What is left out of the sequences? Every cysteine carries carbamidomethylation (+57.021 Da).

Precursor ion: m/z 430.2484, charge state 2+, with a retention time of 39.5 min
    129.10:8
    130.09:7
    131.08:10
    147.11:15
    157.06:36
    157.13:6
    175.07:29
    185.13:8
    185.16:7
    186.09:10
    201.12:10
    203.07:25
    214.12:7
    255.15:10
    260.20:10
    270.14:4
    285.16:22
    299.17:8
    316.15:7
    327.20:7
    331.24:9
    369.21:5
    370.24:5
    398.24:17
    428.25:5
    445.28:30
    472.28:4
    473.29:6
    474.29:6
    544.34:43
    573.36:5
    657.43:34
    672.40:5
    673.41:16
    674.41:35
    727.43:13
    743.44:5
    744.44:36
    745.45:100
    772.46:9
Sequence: SDLVNAIK
Est. probability: 99%
PTMs: none; Bond coverage: 7 of 7; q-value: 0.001; Neutral mass: 858.482 Da
Fragment ions:
m/z 129.10: y1-H2O
m/z 130.09: y1-NH3
m/z 147.11: y1
m/z 175.07: a2
m/z 203.07: b2
m/z 260.20: y2
m/z 285.16: internal VNA
m/z 299.17: internal NAI
m/z 316.15: b3
m/z 327.20: internal LVN
m/z 331.24: y3
m/z 398.24: internal LVNA
m/z 428.25: y4-NH3
m/z 445.28: y4
m/z 544.34: y5
m/z 657.43: y6
m/z 772.46: y7

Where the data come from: The sample under study is from Homo sapiens. Sample details: material: L-PRF conditioned medium; extract: conditioned medium, 3 kDa ultrafiltration. Digestion of the proteins employed trypsin. Acquisition: HCD on LTQ Orbitrap Elite.